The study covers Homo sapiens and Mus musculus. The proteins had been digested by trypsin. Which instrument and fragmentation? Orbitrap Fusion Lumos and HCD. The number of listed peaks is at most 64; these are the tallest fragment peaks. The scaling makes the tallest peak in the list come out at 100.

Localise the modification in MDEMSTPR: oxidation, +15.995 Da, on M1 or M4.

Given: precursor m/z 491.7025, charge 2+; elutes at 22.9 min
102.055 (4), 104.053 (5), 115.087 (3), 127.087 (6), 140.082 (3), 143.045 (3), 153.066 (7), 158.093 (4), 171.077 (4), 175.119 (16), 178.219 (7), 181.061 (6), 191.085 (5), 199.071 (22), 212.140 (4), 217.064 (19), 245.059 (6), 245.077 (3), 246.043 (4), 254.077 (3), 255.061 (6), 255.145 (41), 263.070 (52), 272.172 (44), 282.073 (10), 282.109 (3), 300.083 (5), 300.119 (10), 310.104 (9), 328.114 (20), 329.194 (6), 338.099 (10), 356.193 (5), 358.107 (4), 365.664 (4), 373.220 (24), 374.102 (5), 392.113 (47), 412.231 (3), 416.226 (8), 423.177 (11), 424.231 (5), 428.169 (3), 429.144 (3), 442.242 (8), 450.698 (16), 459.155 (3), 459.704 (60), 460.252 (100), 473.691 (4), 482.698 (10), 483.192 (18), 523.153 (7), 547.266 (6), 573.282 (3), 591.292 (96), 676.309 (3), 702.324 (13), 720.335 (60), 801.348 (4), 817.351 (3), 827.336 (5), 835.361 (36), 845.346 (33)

b2 at 263.070, y5 at 591.292 and y6 at 720.335 can be explained by M1 but not by M4. The site turns out to be M1: M[Oxidation]DEMSTPR.

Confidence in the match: 99%
Ion assignments: 175.12 [y1 +R], 272.17 [y2 +P], 373.22 [y3 +T], 460.25 [y4 +S], 591.29 [y5 +M], 720.34 [y6 +E], 835.36 [y7 +D], 263.07 [b2 +M[Oxidation]D], 392.11 [b3 +E], 523.15 [b4 +M], 158.09 [y1-NH3], 255.15 [y2-NH3], 356.19 [y3-NH3], 442.24 [y4-H2O], 573.28 [y5-H2O], 702.32 [y6-H2O], 817.35 [y7-H2O], 199.07 [b2-CH4SO], 245.06 [b2-H2O], 328.11 [b3-CH4SO], 374.10 [b3-H2O], 459.16 [b4-CH4SO], 459.70 [p-CH4SO(2+)], 482.70 [p-H2O(2+)], 483.19 [p-NH3(2+)], 245.08 [int DE], 102.06 [immonium E], 104.05 [immonium M]